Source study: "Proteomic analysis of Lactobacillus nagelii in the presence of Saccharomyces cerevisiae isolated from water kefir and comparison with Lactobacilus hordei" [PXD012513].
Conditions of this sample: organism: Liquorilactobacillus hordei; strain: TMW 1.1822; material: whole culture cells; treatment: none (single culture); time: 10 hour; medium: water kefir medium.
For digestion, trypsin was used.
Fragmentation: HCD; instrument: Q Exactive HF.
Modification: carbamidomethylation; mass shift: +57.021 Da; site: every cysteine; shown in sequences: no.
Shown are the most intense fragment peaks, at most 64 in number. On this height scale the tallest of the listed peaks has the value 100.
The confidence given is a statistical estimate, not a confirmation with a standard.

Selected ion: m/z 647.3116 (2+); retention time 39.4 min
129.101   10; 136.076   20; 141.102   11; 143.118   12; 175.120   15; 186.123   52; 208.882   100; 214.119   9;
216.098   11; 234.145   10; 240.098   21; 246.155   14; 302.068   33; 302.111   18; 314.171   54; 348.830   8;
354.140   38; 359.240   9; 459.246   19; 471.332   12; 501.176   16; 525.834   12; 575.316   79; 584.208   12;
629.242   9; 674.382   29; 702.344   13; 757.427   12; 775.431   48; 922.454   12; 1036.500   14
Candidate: EQNM[+15.9949]TVSEIAR (confident)
Elemental formula: C51H88N16O21S | Theoretical neutral mass: 1292.6031 Da | Explained intensity: 49% | Backbone bonds with an ion: 8 of 10 | Protein: Uncharacterized protein (BSQ49_09990, A0A3S6QRX2) | Taxon: Liquorilactobacillus hordei
What each peak is:
ion	m/z
y(1)	175.120
y(2)	246.155
y(3)	359.240
y(5)	575.316
y(6)	674.382
y(7)	775.431
y(8)	922.454
y(9)	1036.500
y(7)-H2O	757.427
b(2)-H2O	240.098
b(3)-H2O	354.140
b(4)-H2O	501.176
EIA internal	314.171